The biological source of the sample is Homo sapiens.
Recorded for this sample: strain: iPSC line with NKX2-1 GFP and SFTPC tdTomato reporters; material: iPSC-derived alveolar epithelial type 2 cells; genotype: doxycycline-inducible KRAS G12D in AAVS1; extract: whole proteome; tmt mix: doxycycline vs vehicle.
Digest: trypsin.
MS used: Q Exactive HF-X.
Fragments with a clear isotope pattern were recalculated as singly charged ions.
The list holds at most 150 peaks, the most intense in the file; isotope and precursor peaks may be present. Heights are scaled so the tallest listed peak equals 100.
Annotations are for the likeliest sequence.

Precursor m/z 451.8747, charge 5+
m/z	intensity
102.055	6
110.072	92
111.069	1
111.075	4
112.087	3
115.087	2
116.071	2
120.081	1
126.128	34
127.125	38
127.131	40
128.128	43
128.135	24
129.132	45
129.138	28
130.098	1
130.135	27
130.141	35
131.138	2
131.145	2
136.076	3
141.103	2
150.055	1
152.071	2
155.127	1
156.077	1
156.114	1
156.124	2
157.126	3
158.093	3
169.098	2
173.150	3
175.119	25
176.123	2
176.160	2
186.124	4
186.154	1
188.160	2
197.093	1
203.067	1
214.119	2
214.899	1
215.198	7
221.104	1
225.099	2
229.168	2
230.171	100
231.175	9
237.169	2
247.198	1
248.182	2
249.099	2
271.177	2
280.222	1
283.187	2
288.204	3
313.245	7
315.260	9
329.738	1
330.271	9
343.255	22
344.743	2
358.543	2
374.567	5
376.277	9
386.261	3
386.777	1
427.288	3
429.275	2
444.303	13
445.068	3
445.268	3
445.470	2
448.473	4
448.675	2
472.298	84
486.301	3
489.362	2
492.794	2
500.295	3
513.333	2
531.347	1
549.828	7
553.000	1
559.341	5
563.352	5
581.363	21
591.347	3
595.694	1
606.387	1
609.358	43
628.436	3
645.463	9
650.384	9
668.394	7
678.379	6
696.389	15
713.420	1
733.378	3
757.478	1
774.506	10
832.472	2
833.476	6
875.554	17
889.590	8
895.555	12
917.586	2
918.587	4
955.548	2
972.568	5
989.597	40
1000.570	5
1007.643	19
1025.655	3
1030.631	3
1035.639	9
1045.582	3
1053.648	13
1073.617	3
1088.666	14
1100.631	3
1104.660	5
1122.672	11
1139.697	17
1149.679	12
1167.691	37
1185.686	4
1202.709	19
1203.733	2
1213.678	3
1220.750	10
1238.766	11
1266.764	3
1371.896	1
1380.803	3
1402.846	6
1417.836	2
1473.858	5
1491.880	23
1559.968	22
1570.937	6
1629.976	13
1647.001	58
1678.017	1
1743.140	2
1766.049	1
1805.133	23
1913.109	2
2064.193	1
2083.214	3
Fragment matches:
mz,ion
175.119,y(1)
288.204,y(2)
645.463,y(3)
774.506,y(4)
875.554,y(5)
989.597,y(6)
1088.666,y(7)
1202.709,y(8)
1559.968,y(9)
1647.001,y(10)
1913.109,y(12)
343.255,b(1)
472.298,b(2)
609.358,b(3)
696.389,b(4)
1053.648,b(5)
1167.691,b(6)
1266.764,b(7)
1380.803,b(8)
158.093,y(1)-17
271.177,y(2)-17
628.436,y(3)-17
757.478,y(4)-17
429.275,y(5)-18^2
972.568,y(6)-17
486.301,y(6)-18^2
1185.686,y(8)-17
1629.976,y(10)-17
1766.049,y(11)-18
591.347,b(3)-18
678.379,b(4)-18
1035.639,b(5)-18
1149.679,b(6)-18
315.260,a(1)
444.303,a(2)
581.363,a(3)
668.394,a(4)
1025.655,a(5)
1139.697,a(6)
1238.766,a(7)
448.473,prec-17^5
186.124,int(NV-28)
214.119,int(NV)
225.099,int(HS)
559.341,int(SK[TMT6plex]N)
102.055,imm E
110.072,imm H
112.087,imm R-17
230.171,intact tag
126.128,reporter ion
127.125,reporter ion
127.131,reporter ion
128.128,reporter ion
128.135,reporter ion
129.132,reporter ion
129.138,reporter ion
130.135,reporter ion
130.141,reporter ion
131.138,reporter ion
131.145,reporter ion
111.075,imm H M+1
176.123,y(1) M+1
231.175,intact tag M+1
448.675,prec-17^5 M+1
Candidates:
1. [TMT6plex]-LEHSK[TMT6plex]NVNTEK[TMT6plex]LR - 99%
Modifications: a TMT 6/10/11-plex tag on the N-terminus, a TMT 6/10/11-plex tag on K5 and a TMT 6/10/11-plex tag on K11; Chemical formula: C90[13C]12H174N25[15N]3O28; Calculated mass: 2254.3366 Da; Bonds covered: 12 of 12; Protein's organism: Homo sapiens; Neutral mass: 2254.337 Da; Order not shown by the fragments: none